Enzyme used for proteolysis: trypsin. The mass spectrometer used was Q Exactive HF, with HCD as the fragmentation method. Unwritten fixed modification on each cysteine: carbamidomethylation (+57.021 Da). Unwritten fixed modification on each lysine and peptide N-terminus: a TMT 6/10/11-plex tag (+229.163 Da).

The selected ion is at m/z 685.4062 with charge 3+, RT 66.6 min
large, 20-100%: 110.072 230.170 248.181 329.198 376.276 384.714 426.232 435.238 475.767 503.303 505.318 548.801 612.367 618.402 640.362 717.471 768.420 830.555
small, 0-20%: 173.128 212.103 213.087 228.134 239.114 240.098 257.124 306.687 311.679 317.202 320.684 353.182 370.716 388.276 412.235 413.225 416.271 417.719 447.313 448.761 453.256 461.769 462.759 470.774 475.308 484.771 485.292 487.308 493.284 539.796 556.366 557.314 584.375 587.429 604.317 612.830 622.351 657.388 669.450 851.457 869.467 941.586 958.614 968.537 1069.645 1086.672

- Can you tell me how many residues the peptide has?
  Peptide length = 14 residues.

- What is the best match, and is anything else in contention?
  SVSHQTVQQLVLEK [almost certain, 99%]

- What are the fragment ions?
  b(6)-H2O++ 426.232, y(3) 618.402, b(5)++ 384.714, b(4) 640.362, y(1) 376.276, intact tag 230.170, b(6)++ 435.238, imm H 110.072, b(3) 503.303, y(4) 717.471, y(2) 505.318, b(8)++ 548.801, a(4) 612.367, y(5) 830.555, b(7)-H2O++ 475.767, b(5) 768.420, b(2) 416.271, b(9)++ 612.830, b(7)++ 484.771, b(4)++ 320.684, b(4)-H2O 622.351, b(6) 869.467, b(3)-H2O 485.292, b(1) 317.202, int(QQ) 257.124, y(6) 958.614, b(7) 968.537, b(6)-H2O 851.457, y(2)-H2O 487.308, y(6)-NH3 941.586, b(8)-H2O++ 539.796, y(7)-NH3 1069.645, int(VQ) 228.134, b(4)-H2O++ 311.679, y(8)-H2O++ 584.375, a(3) 475.308, b(9)-NH3++ 604.317, y(7) 1086.672, a(2) 388.276

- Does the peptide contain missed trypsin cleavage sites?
  Missed cleavages: none.

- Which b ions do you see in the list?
  b1, b2, b3, b4, b5, b6, b7, b8 and b9.

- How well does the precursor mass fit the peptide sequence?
  The expected m/z is 685.4052, making the error +1.5 ppm.

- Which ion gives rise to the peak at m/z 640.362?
  m/z 640.362 = b(4); the first 4 residues (SVSH), charge 1+.